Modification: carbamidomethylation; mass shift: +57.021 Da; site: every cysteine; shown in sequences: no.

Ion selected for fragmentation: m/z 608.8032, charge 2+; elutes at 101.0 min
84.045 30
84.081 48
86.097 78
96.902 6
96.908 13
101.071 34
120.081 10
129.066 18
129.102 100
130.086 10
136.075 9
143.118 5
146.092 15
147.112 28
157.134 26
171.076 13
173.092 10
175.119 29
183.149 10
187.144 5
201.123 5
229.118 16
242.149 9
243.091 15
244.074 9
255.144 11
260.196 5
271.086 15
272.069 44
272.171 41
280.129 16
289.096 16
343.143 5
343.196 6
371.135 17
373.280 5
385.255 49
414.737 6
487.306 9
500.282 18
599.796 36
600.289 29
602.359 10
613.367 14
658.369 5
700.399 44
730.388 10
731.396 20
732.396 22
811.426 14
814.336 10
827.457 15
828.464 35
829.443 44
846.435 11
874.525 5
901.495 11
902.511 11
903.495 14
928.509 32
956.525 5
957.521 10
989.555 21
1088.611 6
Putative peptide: QCVESLDIPR
Posterior probability: 99%
Lower-ranked matches: n/a
Mods: only the fixed ones | Monoisotopic mass: 1215.5918 Da | Mass error: +0.1 ppm | Explained intensity: 50% | Specificity: one end was not made by the enzyme | Residues whose order the peaks leave open: Q1-C2
Ions assigned:
84.045 30 [imm E-18]
84.081 48 [unassigned]
86.097 78 [imm L/I]
96.902 6 [unassigned]
96.908 13 [unassigned]
101.071 34 [a1]
120.081 10 [unassigned]
129.066 18 [unassigned]
129.102 100 [unassigned]
130.086 10 [unassigned]
136.075 9 [unassigned]
143.118 5 [unassigned]
146.092 15 [unassigned]
147.112 28 [unassigned]
157.134 26 [unassigned]
171.076 13 [unassigned]
173.092 10 [unassigned]
175.119 29 [y1]
183.149 10 [unassigned]
187.144 5 [unassigned]
201.123 5 [int SL]
229.118 16 [int VE]
242.149 9 [unassigned]
243.091 15 [unassigned]
244.074 9 [unassigned]
255.144 11 [y2-17]
260.196 5 [unassigned]
271.086 15 [b2-18]
272.069 44 [b2-17]
272.171 41 [y2]
280.129 16 [unassigned]
289.096 16 [b2]
343.143 5 [unassigned]
343.196 6 [unassigned]
371.135 17 [b3-17]
373.280 5 [unassigned]
385.255 49 [y3]
414.737 6 [unassigned]
487.306 9 [unassigned]
500.282 18 [y4]
599.796 36 [p-18^2]
600.289 29 [p-17^2]
602.359 10 [unassigned]
613.367 14 [y5]
658.369 5 [unassigned]
700.399 44 [y6]
730.388 10 [unassigned]
731.396 20 [unassigned]
732.396 22 [unassigned]
811.426 14 [y7-18]
814.336 10 [b7-18]
827.457 15 [unassigned]
828.464 35 [unassigned]
829.443 44 [y7]
846.435 11 [unassigned]
874.525 5 [unassigned]
901.495 11 [unassigned]
902.511 11 [unassigned]
903.495 14 [unassigned]
928.509 32 [y8]
956.525 5 [unassigned]
957.521 10 [unassigned]
989.555 21 [unassigned]
1088.611 6 [unassigned]

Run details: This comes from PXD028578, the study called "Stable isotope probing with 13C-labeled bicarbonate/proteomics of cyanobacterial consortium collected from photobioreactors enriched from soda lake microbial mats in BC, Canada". The sample: organism: cyanobacterial consortium (Candidatus Phormidium alkaliphilum with heterotrophic bacteria); material: cell pellet; treatment: 13C-bicarbonate (2% 13C); setting: stirred photobioreactor, 16:8 h light:dark. Proteins were digested with trypsin. Setup: Q Exactive, HCD.